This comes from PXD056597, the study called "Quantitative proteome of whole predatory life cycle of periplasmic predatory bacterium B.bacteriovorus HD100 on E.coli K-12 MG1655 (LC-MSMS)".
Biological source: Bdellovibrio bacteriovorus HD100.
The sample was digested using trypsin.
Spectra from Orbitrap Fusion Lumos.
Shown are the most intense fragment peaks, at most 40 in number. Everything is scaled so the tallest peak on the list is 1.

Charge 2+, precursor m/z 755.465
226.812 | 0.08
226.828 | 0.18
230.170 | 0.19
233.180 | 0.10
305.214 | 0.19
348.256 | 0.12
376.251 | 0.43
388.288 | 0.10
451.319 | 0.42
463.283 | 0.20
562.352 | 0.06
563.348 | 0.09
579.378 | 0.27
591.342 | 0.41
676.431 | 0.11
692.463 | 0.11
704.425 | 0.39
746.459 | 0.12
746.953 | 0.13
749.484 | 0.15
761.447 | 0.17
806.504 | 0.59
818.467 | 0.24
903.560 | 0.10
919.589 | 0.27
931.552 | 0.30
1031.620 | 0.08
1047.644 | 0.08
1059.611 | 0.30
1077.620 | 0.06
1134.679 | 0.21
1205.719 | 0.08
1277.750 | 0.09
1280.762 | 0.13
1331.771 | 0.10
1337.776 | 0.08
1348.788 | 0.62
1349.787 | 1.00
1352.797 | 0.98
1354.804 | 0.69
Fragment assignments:
305.214  tag ion
348.256  a1
376.251  b1
451.319  y1
463.283  b2
562.352  y2-NH3
563.348  a3
579.378  y2
591.342  b3
676.431  a4
692.463  y3
704.425  b4
746.459  precursor-H2O(2+)
746.953  precursor-NH3(2+)
749.484  y4
761.447  b5
806.504  y5
818.467  b6
903.560  a7
919.589  y6
931.552  b7
1031.620  a8
1047.644  y7
1059.611  b8
1134.679  y8
Candidate: [TMTpro]-ASQLGGLQK[TMTpro]
Confidence: 99%
Bonds covered: 8 of 8
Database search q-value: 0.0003
Species: Bdellovibrio bacteriovorus
Measured neutral mass: 1508.915 Da
Order not shown by the fragments: none